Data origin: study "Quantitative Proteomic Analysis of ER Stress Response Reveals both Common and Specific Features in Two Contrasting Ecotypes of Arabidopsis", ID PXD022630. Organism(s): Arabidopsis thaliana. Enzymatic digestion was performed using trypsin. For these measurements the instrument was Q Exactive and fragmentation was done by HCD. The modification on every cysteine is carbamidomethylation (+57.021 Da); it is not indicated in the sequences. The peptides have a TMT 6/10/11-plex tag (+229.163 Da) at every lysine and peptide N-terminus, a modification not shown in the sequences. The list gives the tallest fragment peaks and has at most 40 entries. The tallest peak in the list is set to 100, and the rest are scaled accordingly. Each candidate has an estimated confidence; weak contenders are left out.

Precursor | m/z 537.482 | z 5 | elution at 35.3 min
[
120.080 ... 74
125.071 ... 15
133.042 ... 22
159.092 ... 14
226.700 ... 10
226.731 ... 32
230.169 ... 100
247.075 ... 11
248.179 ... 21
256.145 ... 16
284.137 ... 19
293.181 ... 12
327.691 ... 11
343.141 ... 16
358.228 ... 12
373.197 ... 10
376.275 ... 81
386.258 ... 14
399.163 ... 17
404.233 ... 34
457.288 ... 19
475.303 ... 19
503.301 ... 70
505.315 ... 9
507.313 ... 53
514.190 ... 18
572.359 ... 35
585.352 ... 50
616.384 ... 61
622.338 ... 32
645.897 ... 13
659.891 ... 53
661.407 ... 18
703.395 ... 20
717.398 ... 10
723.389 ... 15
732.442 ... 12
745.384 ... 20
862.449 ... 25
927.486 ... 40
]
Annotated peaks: 376.275 y1 +K, 507.313 y2 +M, 622.338 y3 +D, 723.389 y4 +T, 404.233 b2 +SS, 503.301 b3 +V, 616.384 b4 +L, 862.449 b6 +MD, 659.891 b8++ +VK, 475.303 a3, 247.075 internal MD, 256.145 internal PW-CO, 284.137 internal PW, 399.163 internal PWD, 514.190 internal PWDD, 572.359 internal DVK, 703.395 internal MDVK, 159.092 immonium W, 230.169 cleaved tag
Rank 1: SSVLMDVKPWDDETDMK, near certain
Elemental formula: C109[13C]12H194N23[15N]3O37S2
Monoisotopic mass: 2682.3853 Da
Backbone bonds with an ion: 9 of 16
Residues the ladder does not order: S1-S2, M5-D6, V7-K8, P9-E13